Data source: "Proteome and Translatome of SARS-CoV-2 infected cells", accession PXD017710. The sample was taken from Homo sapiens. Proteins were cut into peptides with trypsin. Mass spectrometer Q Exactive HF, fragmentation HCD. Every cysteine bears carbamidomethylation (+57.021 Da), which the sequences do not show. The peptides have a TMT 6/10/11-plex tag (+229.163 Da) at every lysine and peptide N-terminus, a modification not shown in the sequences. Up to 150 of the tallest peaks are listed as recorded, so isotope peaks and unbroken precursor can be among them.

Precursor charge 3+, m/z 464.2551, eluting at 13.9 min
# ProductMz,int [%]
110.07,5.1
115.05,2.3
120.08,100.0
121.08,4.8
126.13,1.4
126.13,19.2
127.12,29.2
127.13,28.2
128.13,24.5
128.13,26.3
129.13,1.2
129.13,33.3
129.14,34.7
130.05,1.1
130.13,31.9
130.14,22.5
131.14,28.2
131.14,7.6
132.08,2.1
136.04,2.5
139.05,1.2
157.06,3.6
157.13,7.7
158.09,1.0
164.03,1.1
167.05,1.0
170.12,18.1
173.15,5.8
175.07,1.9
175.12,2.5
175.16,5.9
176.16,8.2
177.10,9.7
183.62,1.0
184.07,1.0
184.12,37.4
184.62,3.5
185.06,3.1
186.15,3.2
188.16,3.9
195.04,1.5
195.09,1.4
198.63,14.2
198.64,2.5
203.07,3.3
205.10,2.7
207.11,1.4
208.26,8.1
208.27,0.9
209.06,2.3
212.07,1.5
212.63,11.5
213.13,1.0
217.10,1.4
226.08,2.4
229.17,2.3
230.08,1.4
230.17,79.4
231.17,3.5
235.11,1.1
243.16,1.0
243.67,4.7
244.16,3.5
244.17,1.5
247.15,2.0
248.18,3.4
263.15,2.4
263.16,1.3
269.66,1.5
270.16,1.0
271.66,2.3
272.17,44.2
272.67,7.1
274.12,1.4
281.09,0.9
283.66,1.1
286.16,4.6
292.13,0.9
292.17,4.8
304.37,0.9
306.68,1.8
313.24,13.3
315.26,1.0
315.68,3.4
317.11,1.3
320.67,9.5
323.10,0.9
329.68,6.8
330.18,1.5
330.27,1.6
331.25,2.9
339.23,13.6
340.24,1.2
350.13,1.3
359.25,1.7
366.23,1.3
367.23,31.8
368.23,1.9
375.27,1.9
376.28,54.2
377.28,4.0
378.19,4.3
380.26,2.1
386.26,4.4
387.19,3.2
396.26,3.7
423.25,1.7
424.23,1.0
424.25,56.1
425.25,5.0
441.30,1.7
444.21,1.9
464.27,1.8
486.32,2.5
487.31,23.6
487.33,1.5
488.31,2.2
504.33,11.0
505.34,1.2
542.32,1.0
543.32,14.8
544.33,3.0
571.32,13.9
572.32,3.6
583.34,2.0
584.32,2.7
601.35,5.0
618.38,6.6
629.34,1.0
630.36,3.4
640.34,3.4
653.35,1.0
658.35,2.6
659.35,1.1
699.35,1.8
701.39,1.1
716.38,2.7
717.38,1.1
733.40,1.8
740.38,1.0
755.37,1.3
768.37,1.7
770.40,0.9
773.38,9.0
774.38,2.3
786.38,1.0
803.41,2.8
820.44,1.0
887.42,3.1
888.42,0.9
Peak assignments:
ion	m/z
y1 +K	376.28
y2 +Q	504.33
y3 +N	618.38
y4 +D	733.40
y5 +S	820.44
b1 +H	367.23
b1++	184.12
b2 +G	424.25
b2++	212.63
b3 +F	571.32
b3++	286.16
b4 +S	658.35
b4++	329.68
b5 +D	773.38
b5++	387.19
b6 +N	887.42
b6++	444.21
y1-NH3	359.25
y2-H2O	486.32
y2-NH3	487.31
y2-NH3++	244.16
y3-NH3	601.35
y4-NH3	716.38
y5-NH3	803.41
b4-H2O	640.34
b4-H2O++	320.67
b5-H2O	755.37
b5-H2O++	378.19
a1	339.23
a2	396.26
a3	543.32
a4	630.36
SD-CO internal	175.07
GF-CO internal	177.10
SD-H2O internal	185.06
SD internal	203.07
GF internal	205.10
FS-CO internal	207.11
FS-H2O internal	217.10
DN internal	230.08
FS internal	235.11
GFS-H2O internal	274.12
GFS internal	292.13
SDN internal	317.11
FSD internal	350.13
imm(H)	110.07
imm(F)	120.08
tag ion	230.17
reporter ion	126.13
reporter ion	126.13
reporter ion	127.12
reporter ion	127.13
reporter ion	128.13
reporter ion	128.13
reporter ion	129.13
reporter ion	129.13
reporter ion	129.14
reporter ion	130.13
reporter ion	130.14
reporter ion	131.14
reporter ion	131.14
imm(F) iso1	121.08
b1++ iso1	184.62
b2++ iso1	213.13
tag ion iso1	231.17
b4++ iso1	330.18
a1 iso1	340.24
b1 iso1	368.23
y1 iso1	377.28
b2 iso1	425.25
y2-H2O iso1	487.33
y2-NH3 iso1	488.31
y2 iso1	505.34
a3 iso1	544.33
b3 iso1	572.32
b4 iso1	659.35
y4-NH3 iso1	717.38
b5 iso1	774.38
b6 iso1	888.42
Possible peptides:
- HGFSDNQK (confidence 0.99)
Elemental formula: C55[13C]8H97N15[15N]2O18
Theoretical neutral mass: 1389.7407 Da
Share of listed intensity explained: 78%
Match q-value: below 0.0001
Protein: PEST proteolytic signal-containing nuclear protein (PCNP, Q8WW12)
Location: 153-160
Organism: Homo sapiens
Order not shown by the fragments: none